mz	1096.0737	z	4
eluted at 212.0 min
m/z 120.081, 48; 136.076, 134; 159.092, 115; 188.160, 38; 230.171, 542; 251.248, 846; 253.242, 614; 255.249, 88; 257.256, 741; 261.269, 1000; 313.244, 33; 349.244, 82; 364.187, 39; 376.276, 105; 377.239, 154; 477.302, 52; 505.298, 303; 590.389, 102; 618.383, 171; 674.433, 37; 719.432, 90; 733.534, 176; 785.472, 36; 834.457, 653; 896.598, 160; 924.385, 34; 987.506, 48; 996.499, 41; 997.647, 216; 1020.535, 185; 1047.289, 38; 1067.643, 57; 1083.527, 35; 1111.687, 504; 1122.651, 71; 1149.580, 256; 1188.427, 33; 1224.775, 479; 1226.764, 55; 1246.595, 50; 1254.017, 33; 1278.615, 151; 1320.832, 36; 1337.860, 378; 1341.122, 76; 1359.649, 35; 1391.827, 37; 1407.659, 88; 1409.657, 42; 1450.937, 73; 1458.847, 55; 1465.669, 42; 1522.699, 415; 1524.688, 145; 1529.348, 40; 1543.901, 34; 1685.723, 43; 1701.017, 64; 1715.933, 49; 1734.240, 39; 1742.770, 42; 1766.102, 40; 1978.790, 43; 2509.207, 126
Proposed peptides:
  (tmt)-FQITDWEEEDYGK(tmt)FFDGDSYIILNTYK(tmt)K(tmt) (99%)
Molecular formula: C194[13C]16H306N38[15N]4O59
Explained intensity: 57%
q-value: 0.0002
Residues the ladder does not order: Y11-G12, K13-D16, G17-D18, S19-Y20
Assigned peaks: immonium F = 120.081, immonium Y = 136.076, immonium W = 159.092, cleaved tag = 230.171, a1 = 349.244, SYI internal = 364.187, y1 = 376.276, b1 = 377.239, a2 = 477.302, b2 = 505.298, a3 = 590.389, b3 = 618.383, b4 = 719.432, y2 = 733.534, b5 = 834.457, y3 = 896.598, y4 = 997.647, b6 = 1020.535, y5 = 1111.687, b7 = 1149.580, y6 = 1224.775, b16-NH3(2+) = 1246.595, b8 = 1278.615, y7-NH3 = 1320.832, y7 = 1337.860, b18(2+) = 1341.122, b9 = 1407.659, y8 = 1450.937, b10 = 1522.699, b12 = 1742.770, b16 = 2509.207

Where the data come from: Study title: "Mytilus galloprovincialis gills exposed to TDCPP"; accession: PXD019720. This one is from Mytilus galloprovincialis. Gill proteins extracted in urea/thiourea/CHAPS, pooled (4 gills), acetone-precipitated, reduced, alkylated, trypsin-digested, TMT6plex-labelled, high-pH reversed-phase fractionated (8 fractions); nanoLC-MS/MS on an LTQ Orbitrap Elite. Recorded for this sample: run type: fraction series; material: gills; mixed conditions: control, solvent control (acetone) and TDCPP 10 µg/L at 7 and 28 days; extract: high pH reversed-phase peptide fraction; fraction: fraction 7. The peptides come from proteins digested with trypsin. MS instrument: LTQ Orbitrap Elite.